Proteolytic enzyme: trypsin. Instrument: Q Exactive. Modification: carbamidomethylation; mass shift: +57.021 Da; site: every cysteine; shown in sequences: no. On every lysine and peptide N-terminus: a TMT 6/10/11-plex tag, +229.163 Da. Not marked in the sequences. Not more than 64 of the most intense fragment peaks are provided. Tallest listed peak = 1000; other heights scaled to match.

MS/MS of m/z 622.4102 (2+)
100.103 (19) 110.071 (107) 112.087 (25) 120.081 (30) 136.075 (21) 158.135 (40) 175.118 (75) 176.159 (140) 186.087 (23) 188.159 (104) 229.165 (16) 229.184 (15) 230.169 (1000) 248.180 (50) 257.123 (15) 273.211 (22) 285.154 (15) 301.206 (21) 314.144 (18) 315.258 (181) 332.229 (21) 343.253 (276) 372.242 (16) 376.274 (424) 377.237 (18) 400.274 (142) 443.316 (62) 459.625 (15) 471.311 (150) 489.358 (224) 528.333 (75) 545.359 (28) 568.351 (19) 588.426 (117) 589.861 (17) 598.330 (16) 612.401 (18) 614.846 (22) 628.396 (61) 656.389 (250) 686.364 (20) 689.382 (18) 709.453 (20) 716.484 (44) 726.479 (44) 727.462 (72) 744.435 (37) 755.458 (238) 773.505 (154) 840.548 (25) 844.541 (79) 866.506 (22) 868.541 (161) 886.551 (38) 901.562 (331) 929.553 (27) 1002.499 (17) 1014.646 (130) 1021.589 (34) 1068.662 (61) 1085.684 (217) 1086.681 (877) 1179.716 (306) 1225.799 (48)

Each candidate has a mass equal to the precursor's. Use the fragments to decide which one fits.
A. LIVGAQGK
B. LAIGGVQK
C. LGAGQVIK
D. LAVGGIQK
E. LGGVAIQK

The answer is C. How many b and y ions does each candidate match? 4 for A, 4 for B, 14 for C, 4 for D and 6 for E.

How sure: secure
Assigned peaks:
int(GQ): 186.087
tag ion: 230.169
int(AGQ): 257.123
int(GQV): 285.154
int(GAGQ): 314.144
a1: 315.258
b1: 343.253
y1: 376.274
b2: 400.274
a3: 443.316
b3: 471.311
y2: 489.358
b4: 528.333
y3: 588.426
a5: 628.396
b5: 656.389
y4: 716.484
a6: 727.462
b6: 755.458
y5: 773.505
a7: 840.548
y6: 844.541
b7: 868.541
y7: 901.562